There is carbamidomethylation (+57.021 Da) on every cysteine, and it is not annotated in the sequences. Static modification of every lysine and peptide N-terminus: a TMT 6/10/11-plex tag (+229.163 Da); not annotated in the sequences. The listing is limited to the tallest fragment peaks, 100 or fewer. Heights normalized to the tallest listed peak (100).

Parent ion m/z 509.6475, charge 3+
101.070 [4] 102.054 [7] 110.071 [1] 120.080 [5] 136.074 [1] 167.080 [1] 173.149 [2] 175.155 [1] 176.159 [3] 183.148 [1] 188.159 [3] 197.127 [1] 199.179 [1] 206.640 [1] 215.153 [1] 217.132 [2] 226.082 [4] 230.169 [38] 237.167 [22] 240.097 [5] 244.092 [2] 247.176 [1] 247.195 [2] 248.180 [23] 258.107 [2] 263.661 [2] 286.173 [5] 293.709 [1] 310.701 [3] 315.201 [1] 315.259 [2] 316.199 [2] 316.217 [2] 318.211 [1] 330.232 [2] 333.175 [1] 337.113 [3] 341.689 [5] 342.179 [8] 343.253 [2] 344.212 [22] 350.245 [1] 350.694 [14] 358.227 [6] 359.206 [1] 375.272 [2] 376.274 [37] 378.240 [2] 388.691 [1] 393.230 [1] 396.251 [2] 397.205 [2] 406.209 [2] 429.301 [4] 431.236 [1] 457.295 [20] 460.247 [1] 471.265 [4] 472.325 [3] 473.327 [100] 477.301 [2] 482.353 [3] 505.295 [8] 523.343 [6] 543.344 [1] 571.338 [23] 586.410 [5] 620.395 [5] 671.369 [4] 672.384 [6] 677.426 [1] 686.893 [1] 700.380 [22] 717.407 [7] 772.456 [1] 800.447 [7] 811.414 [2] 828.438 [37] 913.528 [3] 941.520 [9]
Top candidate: NLNEQLLPK
Match probability: 0.99
Modifications: only the fixed ones; Monoisotopic mass: 1525.9234 Da; Explained intensity: 69%; Bond coverage: 8 of 8; Species: Mus musculus; Precursor neutral mass: 1525.921 Da
Explained peaks: imm Q = 101.070, imm E = 102.054, NE-H2O internal = 226.082, cleaved tag = 230.169, y2++ = 237.167, EQ-H2O internal = 240.097, NE internal = 244.092, EQ internal = 258.107, y3++ = 293.709, a1 = 316.217, b1 = 344.212, y1 = 376.274, a2 = 429.301, b2 = 457.295, y2 = 473.327, a3 = 543.344, b3 = 571.338, y3 = 586.410, a4 = 672.384, b4 = 700.380, a5 = 800.447, b5-NH3 = 811.414, b5 = 828.438, a6 = 913.528, b6 = 941.520

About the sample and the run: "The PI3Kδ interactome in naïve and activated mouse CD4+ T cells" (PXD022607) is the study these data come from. The sample was sourced from Mus musculus. Sample details: material: CD4+ T cell blasts; extract: streptavidin affinity purification; mixed: p110δ-AviTag vs control pull-down, unstimulated vs TCR-stimulated. Cleavage enzyme: trypsin. Acquisition details: instrument Q Exactive Plus, fragmentation HCD.